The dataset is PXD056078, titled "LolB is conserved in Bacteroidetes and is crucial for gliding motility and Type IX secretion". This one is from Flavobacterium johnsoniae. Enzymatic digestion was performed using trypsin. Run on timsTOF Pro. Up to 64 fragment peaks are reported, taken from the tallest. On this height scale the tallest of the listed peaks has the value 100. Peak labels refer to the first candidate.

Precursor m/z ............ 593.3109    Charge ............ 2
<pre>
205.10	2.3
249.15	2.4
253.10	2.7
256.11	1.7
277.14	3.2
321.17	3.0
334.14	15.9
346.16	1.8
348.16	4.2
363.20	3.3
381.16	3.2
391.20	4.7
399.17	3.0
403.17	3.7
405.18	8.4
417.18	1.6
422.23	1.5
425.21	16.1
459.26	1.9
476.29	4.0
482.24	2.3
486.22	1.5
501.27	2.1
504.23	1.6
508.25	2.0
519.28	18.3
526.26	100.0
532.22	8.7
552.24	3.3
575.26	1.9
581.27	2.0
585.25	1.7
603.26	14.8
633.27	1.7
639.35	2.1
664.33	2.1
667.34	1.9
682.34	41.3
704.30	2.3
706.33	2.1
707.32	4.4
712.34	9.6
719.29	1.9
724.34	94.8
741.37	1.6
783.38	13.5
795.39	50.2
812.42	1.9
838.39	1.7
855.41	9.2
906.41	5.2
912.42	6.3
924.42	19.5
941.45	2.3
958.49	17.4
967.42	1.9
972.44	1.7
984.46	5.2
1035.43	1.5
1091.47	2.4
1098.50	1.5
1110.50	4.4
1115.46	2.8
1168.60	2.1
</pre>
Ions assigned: 363.20 a4+, 391.20 b4+, 422.23 y4+, 501.27 y5-H2O+, 519.28 y5+, 664.33 y6-H2O+, 682.34 y6+, 958.49 y8+
Likeliest peptide: GGIYIYPTSSK
Est. probability: 99%
Formula: C55H84N12O17; Monoisotopic mass: 1184.6077 Da; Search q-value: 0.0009; Protein match: Fructose-1,6-bisphosphatase class 1 (fbp, A5FMJ5); Measured neutral mass: 1184.607 Da; Order not fixed by the main ion series: G1-I3, T8-K11